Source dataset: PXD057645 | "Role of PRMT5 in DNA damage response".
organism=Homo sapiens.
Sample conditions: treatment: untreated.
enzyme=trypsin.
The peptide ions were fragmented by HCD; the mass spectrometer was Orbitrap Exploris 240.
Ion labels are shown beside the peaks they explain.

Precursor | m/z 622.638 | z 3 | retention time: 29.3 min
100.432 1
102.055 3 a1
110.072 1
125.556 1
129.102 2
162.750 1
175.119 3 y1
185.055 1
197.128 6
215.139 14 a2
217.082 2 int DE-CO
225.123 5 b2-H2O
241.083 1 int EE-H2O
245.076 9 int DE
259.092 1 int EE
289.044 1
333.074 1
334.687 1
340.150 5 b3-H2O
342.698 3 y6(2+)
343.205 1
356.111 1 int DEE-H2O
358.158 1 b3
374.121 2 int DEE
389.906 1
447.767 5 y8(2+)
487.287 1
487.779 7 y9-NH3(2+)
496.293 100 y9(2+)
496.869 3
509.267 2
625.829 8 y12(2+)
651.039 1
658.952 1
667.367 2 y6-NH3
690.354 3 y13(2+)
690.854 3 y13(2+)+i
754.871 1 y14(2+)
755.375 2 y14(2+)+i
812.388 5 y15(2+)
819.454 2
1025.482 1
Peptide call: ELDEEGSDPPLPGRAQR - 99%
Mods: none; Chemical formula: C77H124N24O30; Share of listed intensity explained: 86%; Bonds covered: 8 of 16; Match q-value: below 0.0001; Organism: Homo sapiens